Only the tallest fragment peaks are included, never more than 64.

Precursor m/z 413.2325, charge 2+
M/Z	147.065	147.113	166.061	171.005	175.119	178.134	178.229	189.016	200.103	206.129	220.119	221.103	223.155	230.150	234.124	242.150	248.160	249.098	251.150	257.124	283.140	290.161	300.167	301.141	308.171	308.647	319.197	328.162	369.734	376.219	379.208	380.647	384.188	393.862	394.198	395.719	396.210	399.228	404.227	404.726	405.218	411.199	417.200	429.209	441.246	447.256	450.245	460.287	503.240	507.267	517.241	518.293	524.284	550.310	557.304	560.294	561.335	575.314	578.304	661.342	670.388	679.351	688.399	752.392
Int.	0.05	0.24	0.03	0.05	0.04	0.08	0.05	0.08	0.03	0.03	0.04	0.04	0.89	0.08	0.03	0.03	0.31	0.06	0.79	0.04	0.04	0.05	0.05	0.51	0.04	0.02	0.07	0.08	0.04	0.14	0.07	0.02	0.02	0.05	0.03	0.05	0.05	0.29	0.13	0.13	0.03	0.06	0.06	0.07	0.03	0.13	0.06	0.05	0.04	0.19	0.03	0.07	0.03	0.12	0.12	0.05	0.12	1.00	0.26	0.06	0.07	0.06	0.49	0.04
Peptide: HLGAAGATK
Est. probability: 99%
Modified residues: none; Chemical formula: C35H60N12O11; Precursor error: -0.0 ppm; Cleavages seen: 8 of 8; From protein: Unconventional myosin-XVIIIa (Myo18a, Q9JMH9); Taxon: Mus musculus; Observed mass: 824.450 Da; Cleavage: one end was not made by the enzyme; Stretches of unproven order: none
Marked peaks:
147.113: y1
248.160: y2
319.197: y3
376.219: y4
447.256: y5
518.293: y6
575.314: y7
688.399: y8
251.150: b2
308.171: b3
379.208: b4
450.245: b5
507.267: b6
578.304: b7
679.351: b8
230.150: y2-H2O
557.304: y7-H2O
670.388: y8-H2O
290.161: b3-H2O
560.294: b7-H2O
661.342: b8-H2O
223.155: a2
550.310: a7
404.227: prec-H2O(2+)
200.103: int GAA
242.150: int LGA
257.124: int GAAG
404.726: prec-H2O(2+)+i

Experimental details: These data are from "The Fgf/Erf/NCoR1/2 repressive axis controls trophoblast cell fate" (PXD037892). The sample originates from Mus musculus. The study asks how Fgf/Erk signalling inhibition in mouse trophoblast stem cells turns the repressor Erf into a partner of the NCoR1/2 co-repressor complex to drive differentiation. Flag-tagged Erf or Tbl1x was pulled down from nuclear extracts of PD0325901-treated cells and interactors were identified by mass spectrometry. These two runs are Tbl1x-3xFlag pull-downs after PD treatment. Experimental condition: strain: TSGFP trophoblast stem cell line; material: trophoblast stem cells; genotype: Tbl1x-3xFlag overexpression; treatment: PD0325901; dose: 3 µM; extract: anti-FLAG co-immunoprecipitation of nuclear extract, on-bead digest; method: Orbitrap Fusion Lumos. The digestion used trypsin. The method of fragmentation was HCD.